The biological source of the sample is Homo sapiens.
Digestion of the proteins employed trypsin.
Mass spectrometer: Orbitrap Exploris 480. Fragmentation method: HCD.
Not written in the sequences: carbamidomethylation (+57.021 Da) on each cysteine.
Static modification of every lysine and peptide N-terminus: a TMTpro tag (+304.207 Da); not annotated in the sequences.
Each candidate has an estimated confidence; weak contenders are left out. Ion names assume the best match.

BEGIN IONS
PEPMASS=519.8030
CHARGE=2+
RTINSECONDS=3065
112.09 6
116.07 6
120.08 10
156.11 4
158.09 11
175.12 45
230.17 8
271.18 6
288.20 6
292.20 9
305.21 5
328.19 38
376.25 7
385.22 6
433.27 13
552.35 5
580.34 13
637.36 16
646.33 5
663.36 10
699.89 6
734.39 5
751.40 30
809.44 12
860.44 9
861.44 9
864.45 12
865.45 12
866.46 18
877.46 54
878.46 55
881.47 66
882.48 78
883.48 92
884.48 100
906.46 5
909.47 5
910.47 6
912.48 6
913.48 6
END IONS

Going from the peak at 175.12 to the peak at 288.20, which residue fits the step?
The peaks are 113.08 apart, matching leucine or isoleucine (L/I) with residue mass 113.08.

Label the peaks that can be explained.
175.12 (y1) | 288.20 (y2) | 663.36 (y6) | 376.25 (b1) | 433.27 (b2) | 580.34 (b3) | 637.36 (b4) | 751.40 (b5) | 158.09 (y1-NH3) | 271.18 (y2-NH3) | 385.22 (y3-NH3) | 646.33 (y6-NH3) | 552.35 (a3) | 112.09 (immonium R-NH3) | 120.08 (immonium F) | 305.21 (intact tag)

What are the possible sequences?
AGFGNLR (confidence 99%)

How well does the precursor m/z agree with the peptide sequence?
The expected m/z is 519.8044, making the error -2.7 ppm.

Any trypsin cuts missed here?
Count: 0.